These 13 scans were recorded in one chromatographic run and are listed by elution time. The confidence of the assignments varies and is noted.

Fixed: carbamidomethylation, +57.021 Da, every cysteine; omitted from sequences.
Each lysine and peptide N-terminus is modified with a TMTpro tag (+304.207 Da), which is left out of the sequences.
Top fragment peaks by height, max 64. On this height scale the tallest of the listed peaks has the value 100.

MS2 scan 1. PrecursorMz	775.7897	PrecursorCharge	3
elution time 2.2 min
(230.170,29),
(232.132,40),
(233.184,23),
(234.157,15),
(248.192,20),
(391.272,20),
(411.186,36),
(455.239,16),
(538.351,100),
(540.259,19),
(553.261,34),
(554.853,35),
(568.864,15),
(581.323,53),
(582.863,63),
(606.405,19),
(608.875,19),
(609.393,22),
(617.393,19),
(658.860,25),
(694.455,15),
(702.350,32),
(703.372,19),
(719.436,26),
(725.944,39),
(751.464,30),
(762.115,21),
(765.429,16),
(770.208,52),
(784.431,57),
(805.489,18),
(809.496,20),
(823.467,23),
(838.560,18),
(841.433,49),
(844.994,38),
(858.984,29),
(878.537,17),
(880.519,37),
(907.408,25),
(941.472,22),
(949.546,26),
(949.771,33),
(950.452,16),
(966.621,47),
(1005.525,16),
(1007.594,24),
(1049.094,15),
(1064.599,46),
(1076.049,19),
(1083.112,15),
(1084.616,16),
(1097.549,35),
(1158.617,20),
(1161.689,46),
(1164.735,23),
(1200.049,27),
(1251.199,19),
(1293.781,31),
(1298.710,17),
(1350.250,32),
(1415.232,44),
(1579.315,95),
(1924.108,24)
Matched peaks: 538.351 is y2 | 582.863 is b5^2 | 581.323 is y9^2 | 966.621 is b3 | 1064.599 is y8 | 880.519 is y6 | 411.186 is int. PPSE | 553.261 is int. PPSEAA | 751.464 is y5 | 858.984 is b11^2 | 949.546 is y7-18 | 1164.735 is b5 | 823.467 is b10^2 | 609.393 is y3 | 838.560 is b2
Putative IDs:
- TKQPTPPSEAAASK: almost certain, 99%

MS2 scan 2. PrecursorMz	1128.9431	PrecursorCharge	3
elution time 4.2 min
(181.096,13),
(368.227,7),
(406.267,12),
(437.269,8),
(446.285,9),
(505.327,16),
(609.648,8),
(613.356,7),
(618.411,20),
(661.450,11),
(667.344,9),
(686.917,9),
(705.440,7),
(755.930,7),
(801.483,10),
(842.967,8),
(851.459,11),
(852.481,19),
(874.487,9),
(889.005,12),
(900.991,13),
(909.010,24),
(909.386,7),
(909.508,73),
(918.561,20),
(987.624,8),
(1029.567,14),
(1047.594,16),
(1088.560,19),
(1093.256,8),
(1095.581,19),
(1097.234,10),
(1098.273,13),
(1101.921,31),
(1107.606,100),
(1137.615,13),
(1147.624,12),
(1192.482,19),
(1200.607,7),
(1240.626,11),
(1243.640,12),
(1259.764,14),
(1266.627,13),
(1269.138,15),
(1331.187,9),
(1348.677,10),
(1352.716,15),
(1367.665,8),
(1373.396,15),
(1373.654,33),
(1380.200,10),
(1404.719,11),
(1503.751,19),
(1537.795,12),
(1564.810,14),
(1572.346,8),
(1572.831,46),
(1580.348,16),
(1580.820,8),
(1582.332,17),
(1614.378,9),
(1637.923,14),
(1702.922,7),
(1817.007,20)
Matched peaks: 618.411 is b3 | 1817.007 is y13-64 | 918.561 is b6 | 1047.594 is b7 | 505.327 is b2 | 661.450 is y3 | 1404.719 is b11 | 437.269 is y5-17^2 | 705.440 is b4
Putative IDs:
- SLLSNVEGDNAVPM(+15.99)QHNNRPTQPLK selected as M+1: more likely than not, 70%
- SLLSNVEGDNAVP(+15.99)MQHNNRPTQPLK selected as M+1: less likely, 5%
The doubt is over which residue is modified.

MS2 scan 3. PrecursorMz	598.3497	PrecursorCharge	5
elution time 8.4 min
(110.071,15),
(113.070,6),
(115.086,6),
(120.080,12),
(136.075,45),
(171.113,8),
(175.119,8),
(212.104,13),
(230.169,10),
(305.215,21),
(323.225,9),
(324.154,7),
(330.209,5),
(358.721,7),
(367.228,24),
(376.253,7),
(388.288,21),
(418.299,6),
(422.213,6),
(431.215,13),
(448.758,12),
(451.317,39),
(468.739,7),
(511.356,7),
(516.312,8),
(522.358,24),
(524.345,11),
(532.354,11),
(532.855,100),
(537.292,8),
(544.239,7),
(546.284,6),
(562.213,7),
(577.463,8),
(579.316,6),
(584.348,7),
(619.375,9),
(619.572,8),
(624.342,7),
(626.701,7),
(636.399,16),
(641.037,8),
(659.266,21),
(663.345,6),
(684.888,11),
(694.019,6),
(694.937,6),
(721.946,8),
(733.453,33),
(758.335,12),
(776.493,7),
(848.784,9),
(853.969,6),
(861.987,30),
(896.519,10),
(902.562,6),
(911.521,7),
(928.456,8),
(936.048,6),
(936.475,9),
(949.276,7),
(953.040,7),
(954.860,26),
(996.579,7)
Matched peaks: 136.075 is Y immonium | 451.317 is y1 | 733.453 is y4 | 367.228 is y4^2 | 522.358 is y2 | 659.266 is int. PPEGYD | 305.215 is whole tag | 636.399 is y3 | 448.758 is y5^2 | 532.354 is b2 | 896.519 is y5 | 619.375 is y3-17 | 562.213 is int. PEGYD | 324.154 is int. PPE | 376.253 is b1 | 544.239 is int. PPEGY | 358.721 is y4-17^2
Putative IDs:
- ARVKPPEGYDVVAVYPNAK selected as M+2: more likely than not, 80%

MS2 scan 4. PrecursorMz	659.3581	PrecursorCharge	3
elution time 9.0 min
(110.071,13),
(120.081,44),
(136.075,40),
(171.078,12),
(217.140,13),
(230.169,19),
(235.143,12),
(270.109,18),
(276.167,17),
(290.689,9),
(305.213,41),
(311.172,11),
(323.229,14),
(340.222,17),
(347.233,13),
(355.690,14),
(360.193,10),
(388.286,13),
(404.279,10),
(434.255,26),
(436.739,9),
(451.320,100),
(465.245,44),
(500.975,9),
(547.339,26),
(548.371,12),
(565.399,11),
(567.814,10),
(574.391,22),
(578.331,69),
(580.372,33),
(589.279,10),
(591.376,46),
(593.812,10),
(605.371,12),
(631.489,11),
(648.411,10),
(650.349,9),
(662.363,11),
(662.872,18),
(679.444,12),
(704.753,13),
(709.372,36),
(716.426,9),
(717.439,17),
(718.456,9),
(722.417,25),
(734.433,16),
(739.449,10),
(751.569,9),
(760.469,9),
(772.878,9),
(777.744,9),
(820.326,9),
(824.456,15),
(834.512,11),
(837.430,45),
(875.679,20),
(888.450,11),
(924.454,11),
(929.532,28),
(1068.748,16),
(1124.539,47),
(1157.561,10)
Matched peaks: 451.320 is y1 | 578.331 is b2 | 1124.539 is b7 | 837.430 is b4 | 465.245 is b1 | 305.213 is whole tag | 709.372 is b3 | 834.512 is y4-17
Putative IDs:
- CIMQATDIMRK selected as M+1: highly likely, 85%

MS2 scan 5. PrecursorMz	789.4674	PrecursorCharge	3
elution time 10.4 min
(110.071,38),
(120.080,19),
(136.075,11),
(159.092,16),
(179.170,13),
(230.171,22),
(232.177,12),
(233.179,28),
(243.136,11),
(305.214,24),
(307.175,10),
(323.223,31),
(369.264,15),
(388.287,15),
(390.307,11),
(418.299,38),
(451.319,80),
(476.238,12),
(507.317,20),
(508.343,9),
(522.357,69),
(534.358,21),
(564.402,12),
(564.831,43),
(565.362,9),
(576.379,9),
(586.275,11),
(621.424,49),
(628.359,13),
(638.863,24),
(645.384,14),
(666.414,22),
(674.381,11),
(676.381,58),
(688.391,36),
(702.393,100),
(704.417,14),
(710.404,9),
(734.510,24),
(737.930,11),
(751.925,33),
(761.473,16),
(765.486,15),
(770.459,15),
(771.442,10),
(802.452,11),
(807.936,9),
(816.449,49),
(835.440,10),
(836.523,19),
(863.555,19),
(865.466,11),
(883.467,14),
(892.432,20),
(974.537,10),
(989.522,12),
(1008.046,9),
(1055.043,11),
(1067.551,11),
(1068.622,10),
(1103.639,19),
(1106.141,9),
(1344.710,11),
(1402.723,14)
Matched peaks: 702.393 is b6^2 | 451.319 is y1 | 522.357 is y2 | 621.424 is y3 | 816.449 is b8^2 | 564.831 is b4^2 | 751.925 is b7^2 | 305.214 is whole tag | 734.510 is y4 | 507.317 is b3^2 | 863.555 is y5 | 120.080 is F immonium | 369.264 is b1^2 | 807.936 is b8-17^2
Putative IDs:
- KFEDFQVELVAK selected as M+1: almost certain, 99%

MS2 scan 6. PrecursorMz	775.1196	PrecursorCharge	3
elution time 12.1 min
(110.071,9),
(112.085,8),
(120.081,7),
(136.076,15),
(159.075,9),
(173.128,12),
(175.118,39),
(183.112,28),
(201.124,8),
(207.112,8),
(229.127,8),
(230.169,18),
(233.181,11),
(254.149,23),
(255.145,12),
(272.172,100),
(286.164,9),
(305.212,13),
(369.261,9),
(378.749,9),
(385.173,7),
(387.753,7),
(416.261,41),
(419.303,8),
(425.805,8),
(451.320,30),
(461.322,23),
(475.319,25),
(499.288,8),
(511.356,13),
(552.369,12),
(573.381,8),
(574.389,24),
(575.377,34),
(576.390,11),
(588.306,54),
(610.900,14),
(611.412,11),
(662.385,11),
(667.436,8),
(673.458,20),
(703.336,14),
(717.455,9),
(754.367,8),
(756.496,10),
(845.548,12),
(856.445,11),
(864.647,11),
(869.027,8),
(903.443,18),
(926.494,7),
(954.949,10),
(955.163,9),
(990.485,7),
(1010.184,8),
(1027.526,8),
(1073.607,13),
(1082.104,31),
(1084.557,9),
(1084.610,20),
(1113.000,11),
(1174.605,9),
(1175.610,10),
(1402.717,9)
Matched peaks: 588.306 is y6 | 416.261 is y4 | 175.118 is y1 | 575.377 is b5^2 | 461.322 is b3^2 | 903.443 is y9 | 610.900 is b6^2 | 703.336 is y7 | 305.212 is whole tag | 1175.610 is y12+i | 1402.717 is y14 | 369.261 is b1^2 | 1174.605 is y12 | 112.085 is R-17 immonium | 425.805 is b2^2 | 667.436 is b7^2 | 990.485 is y10
Putative IDs:
- KLAVEALSSLDGDLAGR: almost certain, 99%

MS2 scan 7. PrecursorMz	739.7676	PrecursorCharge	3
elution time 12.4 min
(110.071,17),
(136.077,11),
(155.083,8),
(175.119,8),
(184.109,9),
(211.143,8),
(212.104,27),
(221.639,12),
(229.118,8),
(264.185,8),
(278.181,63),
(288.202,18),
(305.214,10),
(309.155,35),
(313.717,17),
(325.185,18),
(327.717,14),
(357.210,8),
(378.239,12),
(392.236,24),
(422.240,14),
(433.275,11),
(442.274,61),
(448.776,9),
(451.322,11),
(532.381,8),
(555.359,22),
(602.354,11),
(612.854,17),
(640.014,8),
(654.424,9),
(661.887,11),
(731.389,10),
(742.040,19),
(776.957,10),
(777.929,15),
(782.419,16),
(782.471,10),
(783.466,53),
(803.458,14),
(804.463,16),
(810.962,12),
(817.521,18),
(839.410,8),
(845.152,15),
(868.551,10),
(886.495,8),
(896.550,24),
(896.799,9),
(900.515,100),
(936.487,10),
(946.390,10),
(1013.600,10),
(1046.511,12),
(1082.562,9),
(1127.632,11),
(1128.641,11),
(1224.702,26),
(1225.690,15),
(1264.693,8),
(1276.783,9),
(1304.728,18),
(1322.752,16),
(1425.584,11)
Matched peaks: 900.515 is y8 | 278.181 is b2^2 | 442.274 is b1 | 783.466 is b4 | 309.155 is int. PPN | 212.104 is int. PN | 1224.702 is y11 | 896.550 is b5 | 392.236 is b4^2 | 555.359 is b2 | 325.185 is int. PNL | 288.202 is y2 | 1304.728 is y12-17 | 110.071 is H immonium | 612.854 is y11^2 | 803.458 is y7 | 327.717 is b3^2 | 422.240 is int. IPPN | 221.639 is b1^2 | 1128.641 is y10+i | 1127.632 is y10 | 305.214 is whole tag | 1013.600 is y9 | 868.551 is a5 | 654.424 is b3 | 184.109 is int. PN-28 | 448.776 is b5^2 | 229.118 is int. VE | 175.119 is y1 | 211.143 is int. IP
Putative IDs:
- HLVEIPPNLPSSLVELR: almost certain, 99%

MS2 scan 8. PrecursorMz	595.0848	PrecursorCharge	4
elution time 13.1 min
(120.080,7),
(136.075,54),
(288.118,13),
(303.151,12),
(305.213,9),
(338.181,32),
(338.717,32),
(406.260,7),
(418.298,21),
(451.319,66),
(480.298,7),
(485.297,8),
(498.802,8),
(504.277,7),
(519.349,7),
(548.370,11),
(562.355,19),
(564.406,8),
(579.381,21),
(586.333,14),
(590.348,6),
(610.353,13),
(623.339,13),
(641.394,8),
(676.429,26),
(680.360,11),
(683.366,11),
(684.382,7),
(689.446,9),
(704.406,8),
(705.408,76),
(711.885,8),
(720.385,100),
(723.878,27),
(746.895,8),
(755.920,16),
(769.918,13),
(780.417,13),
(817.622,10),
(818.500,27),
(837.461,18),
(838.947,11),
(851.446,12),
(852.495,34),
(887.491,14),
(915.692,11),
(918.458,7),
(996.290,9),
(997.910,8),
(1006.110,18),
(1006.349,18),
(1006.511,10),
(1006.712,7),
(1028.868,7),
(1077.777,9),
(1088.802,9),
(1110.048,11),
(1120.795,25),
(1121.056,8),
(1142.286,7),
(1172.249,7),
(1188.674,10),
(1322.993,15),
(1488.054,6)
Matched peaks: 705.408 is b4 | 451.319 is y1 | 136.075 is Y immonium | 338.717 is y3^2 | 723.878 is y10^2 | 818.500 is b5 | 676.429 is y3 | 418.298 is b1 | 579.381 is y2 | 562.355 is y2-17 | 288.118 is int. TAD | 780.417 is y11^2 | 623.339 is y8^2 | 680.360 is y9^2 | 1188.674 is y7 | 305.213 is whole tag | 519.349 is b2
Putative IDs:
- ITADLLSNGIDVYPQK + a sodium ion in place of a proton (+21.982 Da) (site open): highly likely, 90%

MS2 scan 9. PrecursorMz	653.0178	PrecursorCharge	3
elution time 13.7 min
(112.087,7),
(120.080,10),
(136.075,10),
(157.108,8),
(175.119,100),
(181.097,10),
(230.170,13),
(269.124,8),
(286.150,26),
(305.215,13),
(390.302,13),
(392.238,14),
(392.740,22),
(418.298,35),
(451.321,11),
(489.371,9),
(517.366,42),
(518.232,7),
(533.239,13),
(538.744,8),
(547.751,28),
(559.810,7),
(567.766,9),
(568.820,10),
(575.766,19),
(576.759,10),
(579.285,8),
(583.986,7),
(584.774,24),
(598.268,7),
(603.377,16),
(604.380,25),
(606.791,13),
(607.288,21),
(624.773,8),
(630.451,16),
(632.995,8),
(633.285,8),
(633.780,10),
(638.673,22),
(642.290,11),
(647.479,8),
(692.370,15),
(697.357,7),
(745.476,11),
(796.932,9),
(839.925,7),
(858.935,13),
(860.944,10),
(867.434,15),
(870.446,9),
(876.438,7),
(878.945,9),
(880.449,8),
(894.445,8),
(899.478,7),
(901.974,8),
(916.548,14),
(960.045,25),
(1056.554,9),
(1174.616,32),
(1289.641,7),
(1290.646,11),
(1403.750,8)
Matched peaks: 175.119 is y1 | 517.366 is b2 | 418.298 is b1 | 630.451 is b3 | 692.370 is b10^2 | 390.302 is a1 | 305.215 is whole tag | 606.791 is y11^2 | 745.476 is b4 | 181.097 is y3^2 | 489.371 is a2 | 157.108 is y1-18 | 112.087 is R-17 immonium | 598.268 is y11-17^2
Putative IDs:
- LVIDLGEDHSGREGR: almost certain, 99%

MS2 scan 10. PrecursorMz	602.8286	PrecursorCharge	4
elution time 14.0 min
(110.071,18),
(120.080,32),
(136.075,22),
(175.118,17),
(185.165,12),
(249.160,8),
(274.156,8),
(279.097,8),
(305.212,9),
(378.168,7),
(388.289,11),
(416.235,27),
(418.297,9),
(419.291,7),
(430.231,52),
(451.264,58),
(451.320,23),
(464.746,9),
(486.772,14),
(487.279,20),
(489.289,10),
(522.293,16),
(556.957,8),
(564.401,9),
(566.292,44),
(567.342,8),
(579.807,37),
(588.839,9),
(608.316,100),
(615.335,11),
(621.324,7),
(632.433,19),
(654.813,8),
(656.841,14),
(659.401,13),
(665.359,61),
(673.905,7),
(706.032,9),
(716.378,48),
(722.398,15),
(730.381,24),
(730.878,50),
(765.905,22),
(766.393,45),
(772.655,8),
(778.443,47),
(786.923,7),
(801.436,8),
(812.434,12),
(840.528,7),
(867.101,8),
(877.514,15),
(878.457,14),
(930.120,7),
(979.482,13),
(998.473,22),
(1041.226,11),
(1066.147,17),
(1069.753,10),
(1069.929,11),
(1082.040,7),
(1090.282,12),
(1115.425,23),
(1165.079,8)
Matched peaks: 608.316 is b9^2 | 665.359 is y5 | 451.264 is y3 | 430.231 is b5^2 | 730.878 is b11^2+i | 778.443 is y6 | 566.292 is y4 | 579.807 is b8^2 | 120.080 is F immonium | 730.381 is b11^2 | 136.075 is Y immonium | 110.071 is H immonium | 175.118 is y1 | 522.293 is b7^2 | 877.514 is y7 | 722.398 is b4 | 656.841 is b10^2 | 486.772 is b6^2 | 305.212 is whole tag | 279.097 is int. DY
Putative IDs:
- QSTTHLADGPFAVLVDYIR selected as M+1: almost certain, 99%

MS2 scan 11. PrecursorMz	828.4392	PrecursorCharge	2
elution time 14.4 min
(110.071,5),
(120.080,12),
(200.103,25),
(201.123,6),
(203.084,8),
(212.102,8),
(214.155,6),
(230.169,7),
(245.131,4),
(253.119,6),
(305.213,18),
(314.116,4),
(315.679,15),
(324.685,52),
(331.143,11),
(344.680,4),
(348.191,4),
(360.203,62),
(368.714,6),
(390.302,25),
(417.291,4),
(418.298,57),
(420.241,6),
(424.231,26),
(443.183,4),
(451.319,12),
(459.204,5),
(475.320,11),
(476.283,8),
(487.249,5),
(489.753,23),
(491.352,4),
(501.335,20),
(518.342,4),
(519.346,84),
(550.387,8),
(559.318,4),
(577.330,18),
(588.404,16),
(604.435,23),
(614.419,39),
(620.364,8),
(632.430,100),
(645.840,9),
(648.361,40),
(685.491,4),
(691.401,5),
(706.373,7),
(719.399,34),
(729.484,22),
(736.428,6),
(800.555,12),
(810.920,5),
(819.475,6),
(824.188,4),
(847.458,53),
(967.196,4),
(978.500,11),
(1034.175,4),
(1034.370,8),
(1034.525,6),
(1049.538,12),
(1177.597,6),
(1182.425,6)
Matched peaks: 847.458 is b6 | 648.361 is b4 | 719.399 is b5 | 577.330 is b3 | 305.213 is whole tag | 1049.538 is b8 | 120.080 is F immonium | 331.143 is int. AQM | 978.500 is b7 | 476.283 is b2 | 1177.597 is b9 | 253.119 is y2 | 459.204 is int. QMAQ | 348.191 is y3-18 | 559.318 is b3-18
Putative IDs:
- GNTAAQMAQILSF: almost certain, 99%

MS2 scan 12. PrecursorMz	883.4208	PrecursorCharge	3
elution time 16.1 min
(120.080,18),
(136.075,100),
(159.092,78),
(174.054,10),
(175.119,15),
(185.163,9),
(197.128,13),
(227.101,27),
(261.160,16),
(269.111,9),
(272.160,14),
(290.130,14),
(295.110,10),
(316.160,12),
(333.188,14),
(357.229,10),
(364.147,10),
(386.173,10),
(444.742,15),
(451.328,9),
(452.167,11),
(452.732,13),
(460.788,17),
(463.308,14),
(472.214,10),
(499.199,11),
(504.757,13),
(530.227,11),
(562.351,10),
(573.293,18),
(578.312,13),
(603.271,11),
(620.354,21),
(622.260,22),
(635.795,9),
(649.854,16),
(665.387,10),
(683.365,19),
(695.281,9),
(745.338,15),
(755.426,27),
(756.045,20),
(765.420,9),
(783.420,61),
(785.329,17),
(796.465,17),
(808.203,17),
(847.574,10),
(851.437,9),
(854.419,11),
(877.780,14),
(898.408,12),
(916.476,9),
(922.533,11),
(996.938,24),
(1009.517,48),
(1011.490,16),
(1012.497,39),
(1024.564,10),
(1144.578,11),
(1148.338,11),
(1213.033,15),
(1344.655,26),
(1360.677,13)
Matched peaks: 136.075 is Y immonium | 159.092 is W immonium | 783.420 is b4 | 1009.517 is b6 | 1012.497 is y8+i | 227.101 is int. PE | 755.426 is a4 | 622.260 is y5 | 620.354 is b3 | 120.080 is F immonium | 785.329 is y6 | 261.160 is int. FL | 1011.490 is y8 | 175.119 is y1 | 333.188 is y3 | 898.408 is y7 | 316.160 is y3-17 | 295.110 is int. YM
Putative IDs:
- LSDYPEYMWFLLYCEGTR selected as M+1: almost certain, 99%

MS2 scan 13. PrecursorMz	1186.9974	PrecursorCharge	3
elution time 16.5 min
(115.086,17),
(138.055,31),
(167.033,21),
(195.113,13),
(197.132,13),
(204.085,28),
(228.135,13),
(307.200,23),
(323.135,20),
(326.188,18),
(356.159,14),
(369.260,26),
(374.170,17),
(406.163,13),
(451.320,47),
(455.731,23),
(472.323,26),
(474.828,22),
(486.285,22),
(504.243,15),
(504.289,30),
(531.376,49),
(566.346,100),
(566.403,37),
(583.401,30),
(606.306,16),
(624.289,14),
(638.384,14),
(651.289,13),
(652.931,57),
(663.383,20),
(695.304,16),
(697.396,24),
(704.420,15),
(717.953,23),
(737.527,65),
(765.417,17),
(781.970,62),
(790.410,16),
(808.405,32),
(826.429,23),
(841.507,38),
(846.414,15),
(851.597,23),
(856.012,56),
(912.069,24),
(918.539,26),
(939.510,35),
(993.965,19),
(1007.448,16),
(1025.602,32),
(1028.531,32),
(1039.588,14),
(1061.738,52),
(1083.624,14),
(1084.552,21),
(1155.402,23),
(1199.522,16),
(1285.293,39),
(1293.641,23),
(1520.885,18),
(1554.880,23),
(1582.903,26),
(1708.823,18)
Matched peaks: 566.346 is y2 | 737.527 is b1 | 781.970 is b8^2 | 652.931 is b6^2 | 451.320 is y1 | 939.510 is y5 | 808.405 is y4-18 | 369.260 is b1^2 | 912.069 is b10^2 | 697.396 is y3 | 826.429 is y4 | 374.170 is int. PFE | 504.243 is int. EFIN | 356.159 is int. PFE-18 | 406.163 is int. FEE
Putative IDs:
- KPLIPFEEFINEPLNEVLEMDK selected as M+2: highly likely, 90%

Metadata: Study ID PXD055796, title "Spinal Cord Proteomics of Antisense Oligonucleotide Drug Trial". The sample was sourced from Homo sapiens. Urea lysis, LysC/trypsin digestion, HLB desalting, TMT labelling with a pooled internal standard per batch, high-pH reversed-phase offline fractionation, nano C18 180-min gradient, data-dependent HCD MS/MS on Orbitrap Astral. Conditions of this sample: run type: fraction series; material: spinal cord tissue; extract: high-pH reversed-phase peptide fraction; fraction: 06. The digest was prepared with trypsin. Instrument: Orbitrap Astral; fragmentation: HCD.